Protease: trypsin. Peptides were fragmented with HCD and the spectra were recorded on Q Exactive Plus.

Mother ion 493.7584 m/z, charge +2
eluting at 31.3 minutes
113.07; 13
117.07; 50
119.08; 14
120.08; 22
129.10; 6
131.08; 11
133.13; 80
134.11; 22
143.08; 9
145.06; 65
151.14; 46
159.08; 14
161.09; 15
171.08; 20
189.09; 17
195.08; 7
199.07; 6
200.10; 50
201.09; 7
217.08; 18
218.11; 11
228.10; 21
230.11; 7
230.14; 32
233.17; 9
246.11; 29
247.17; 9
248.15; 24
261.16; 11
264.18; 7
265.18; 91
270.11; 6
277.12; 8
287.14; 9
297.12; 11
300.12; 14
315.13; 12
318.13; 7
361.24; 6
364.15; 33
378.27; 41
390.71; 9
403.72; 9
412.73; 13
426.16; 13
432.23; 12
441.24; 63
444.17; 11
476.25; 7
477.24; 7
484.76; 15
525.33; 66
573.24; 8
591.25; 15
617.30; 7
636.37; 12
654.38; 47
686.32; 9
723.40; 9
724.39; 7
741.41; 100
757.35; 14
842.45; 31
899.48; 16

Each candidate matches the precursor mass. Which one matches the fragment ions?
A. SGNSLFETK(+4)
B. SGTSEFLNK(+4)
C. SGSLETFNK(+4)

B, sequence SGTSEFLNK(+4). A count of matched b and y ions gives 4 for A, 10 for B and 5 for C.

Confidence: 99%
Matched peaks:
151.14,y1 +K(+4)
265.18,y2 +N
378.27,y3 +L
525.33,y4 +F
654.38,y5 +E
741.41,y6 +S
842.45,y7 +T
899.48,y8 +G
145.06,b2 +SG
246.11,b3 +T
133.13,y1-H2O
134.11,y1-NH3
247.17,y2-H2O
248.15,y2-NH3
361.24,y3-NH3
636.37,y5-H2O
723.40,y6-H2O
412.73,y7-H2O²⁺
441.24,y8-H2O²⁺
228.10,b3-H2O
315.13,b4-H2O
444.17,b5-H2O
591.25,b6-H2O
117.07,a2
218.11,a3
484.76,precursor-H2O²⁺
131.08,internal GT-CO
159.08,internal GT
161.09,internal TS-CO
171.08,internal TS-H2O
189.09,internal TS
199.07,internal SE-H2O
217.08,internal SE
233.17,internal FL-CO
261.16,internal FL
277.12,internal EF
300.12,internal TSE-H2O
318.13,internal TSE
364.15,internal SEF
477.24,internal SEFL
120.08,F immonium